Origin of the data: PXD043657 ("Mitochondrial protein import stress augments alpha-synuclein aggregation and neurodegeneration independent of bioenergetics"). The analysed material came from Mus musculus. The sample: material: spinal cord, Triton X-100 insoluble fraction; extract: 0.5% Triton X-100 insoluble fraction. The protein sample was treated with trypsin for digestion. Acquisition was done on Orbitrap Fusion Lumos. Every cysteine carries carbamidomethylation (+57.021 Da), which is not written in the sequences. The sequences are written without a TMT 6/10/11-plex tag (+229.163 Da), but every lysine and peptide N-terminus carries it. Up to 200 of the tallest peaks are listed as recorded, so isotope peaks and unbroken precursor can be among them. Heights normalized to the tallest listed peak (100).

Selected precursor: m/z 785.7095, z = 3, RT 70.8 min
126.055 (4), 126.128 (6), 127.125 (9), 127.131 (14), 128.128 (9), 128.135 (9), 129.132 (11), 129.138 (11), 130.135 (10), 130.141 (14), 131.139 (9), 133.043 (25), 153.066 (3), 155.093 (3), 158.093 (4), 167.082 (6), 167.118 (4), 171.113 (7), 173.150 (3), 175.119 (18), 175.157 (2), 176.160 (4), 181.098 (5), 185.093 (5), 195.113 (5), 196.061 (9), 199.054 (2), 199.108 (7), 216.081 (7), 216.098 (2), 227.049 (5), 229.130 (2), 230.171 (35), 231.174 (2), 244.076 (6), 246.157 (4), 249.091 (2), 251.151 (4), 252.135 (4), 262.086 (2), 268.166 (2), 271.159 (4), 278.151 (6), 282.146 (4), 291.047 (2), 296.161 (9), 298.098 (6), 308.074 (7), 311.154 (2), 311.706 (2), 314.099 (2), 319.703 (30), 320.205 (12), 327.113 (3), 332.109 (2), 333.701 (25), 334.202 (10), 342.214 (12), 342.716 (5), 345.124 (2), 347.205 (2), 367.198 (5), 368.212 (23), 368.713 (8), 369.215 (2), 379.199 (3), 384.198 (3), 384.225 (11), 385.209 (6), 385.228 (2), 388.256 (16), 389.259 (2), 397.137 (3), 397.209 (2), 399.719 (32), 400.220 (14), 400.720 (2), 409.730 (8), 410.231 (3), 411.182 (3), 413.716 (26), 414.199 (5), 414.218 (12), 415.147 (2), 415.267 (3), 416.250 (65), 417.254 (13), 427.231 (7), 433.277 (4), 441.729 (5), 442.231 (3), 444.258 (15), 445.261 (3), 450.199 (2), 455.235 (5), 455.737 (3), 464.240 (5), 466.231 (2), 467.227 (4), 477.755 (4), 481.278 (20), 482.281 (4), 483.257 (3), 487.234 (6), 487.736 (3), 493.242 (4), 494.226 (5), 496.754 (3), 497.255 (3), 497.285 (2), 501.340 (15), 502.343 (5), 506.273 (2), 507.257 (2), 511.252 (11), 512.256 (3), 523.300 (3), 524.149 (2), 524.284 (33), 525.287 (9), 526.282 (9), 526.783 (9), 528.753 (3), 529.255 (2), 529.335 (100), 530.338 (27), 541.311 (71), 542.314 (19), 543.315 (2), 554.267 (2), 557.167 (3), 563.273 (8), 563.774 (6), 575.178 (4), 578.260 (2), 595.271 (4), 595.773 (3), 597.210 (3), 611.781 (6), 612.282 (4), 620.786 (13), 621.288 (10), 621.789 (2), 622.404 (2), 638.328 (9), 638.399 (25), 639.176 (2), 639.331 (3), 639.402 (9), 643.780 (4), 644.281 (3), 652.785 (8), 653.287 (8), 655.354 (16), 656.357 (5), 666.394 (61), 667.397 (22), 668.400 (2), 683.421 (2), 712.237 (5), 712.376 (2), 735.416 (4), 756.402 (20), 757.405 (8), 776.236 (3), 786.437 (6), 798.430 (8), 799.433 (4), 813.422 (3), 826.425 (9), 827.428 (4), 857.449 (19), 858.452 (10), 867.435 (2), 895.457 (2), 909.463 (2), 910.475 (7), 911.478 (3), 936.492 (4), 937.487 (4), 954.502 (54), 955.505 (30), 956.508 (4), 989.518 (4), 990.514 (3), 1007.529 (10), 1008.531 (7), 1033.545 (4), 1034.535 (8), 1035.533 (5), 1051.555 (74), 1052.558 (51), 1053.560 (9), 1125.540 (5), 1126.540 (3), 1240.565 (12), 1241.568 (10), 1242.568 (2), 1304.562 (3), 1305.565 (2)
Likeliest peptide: WLHCM[+15.9949]TDDPPTTNPPTAR
Posterior probability: 0.99
Alternative assignments: none close
Mods: oxidation on M5
Share of listed intensity explained: 74%
Cleavages seen: 16 of 17
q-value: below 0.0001
Order taken from the database: T6-D7
Peak labels: b2 529.335, y10 1051.555, y5 541.311, b1 416.250, b3 666.394, y9 954.502, y10 M+1 1052.558, whole tag 230.171, y5-NH3 524.284, y9 M+1 955.505, b2 M+1 530.338, b4 2+ 413.716, imm(C(cam)) 133.043, a3 638.399, b3 2+ 333.701, b3 M+1 667.397, y7 756.402, y5 M+1 542.314, y8 857.449, y1 175.119, y6 655.354, a1 388.256, y4 444.258, a2 501.340, reporter 127.131, reporter 130.141, b1 M+1 417.254, b4 2+ M+1 414.218, b8-CH4SO 1240.565, reporter 129.138, reporter 129.132, int. PPTTN 511.252, b3 2+ M+1 334.202, y8 M+1 858.452, b8-CH4SO M+1 1241.568, reporter 130.135, reporter 128.135, reporter 131.139, y5-NH3 M+1 525.287, y6-NH3 638.328, reporter 127.125, b4 826.425, int. PPT 296.161, y10 M+2 1053.560, a3 M+1 639.402, y10 2+ 526.282, reporter 128.128, y10 2+ M+1 526.783, y7 M+1 757.405, b8 2+ M+1 653.287, y10-NH3 1034.535, b8 2+ 652.785, a4 798.430, y4-NH3 427.231, int. PT-CO 171.113, int. PT 199.108, int. CM[+15.9949] 308.074, int. PPT-H2O 278.151, int. HC 298.098, reporter 126.128, b5 2+ 487.234, int. PPTA 367.198, y6 M+1 656.357, b7-CH4SO 1125.540, int. PT-H2O 181.098, y10-NH3 M+1 1035.533, int. PTTN 414.199, a2 M+1 502.343, int. PP 195.113, y9 M+2 956.508, a4 M+1 799.433, b4 M+1 827.428, y2 246.157, y9-H2O M+1 937.487, y9-H2O 936.492, y10-H2O 1033.545, y5 2+ 271.159, y9 2+ 477.755, y1-NH3 158.093, int. LH 251.151, b7 2+ 595.271, int. PP-CO 167.118, b8-H2O 2+ 643.780, y4 M+1 445.261, b8-H2O 2+ M+1 644.281, b7-CH4SO M+1 1126.540, y5-H2O 523.300, b6-H2O 2+ 528.753, y6-NH3 M+1 639.331, b5 2+ M+1 487.736, b8 1304.562, b7 2+ M+1 595.773, int. LHC 411.182, int. PPTTN M+1 512.256, y3 347.205, whole tag M+1 231.174, int. PPTT 397.209, y2-NH3 229.130, int. TDD 332.109, b6-H2O 2+ M+1 529.255, int. TN 216.098, b8 M+1 1305.565, int. CM[+15.9949]TD 524.149, b5-CH4SO 909.463, int. TDD-H2O 314.099, b3 M+2 668.400, y5 M+2 543.315, int. M[+15.9949]T 249.091, a1 M+1 389.259, b8-CH4SO M+2 1242.568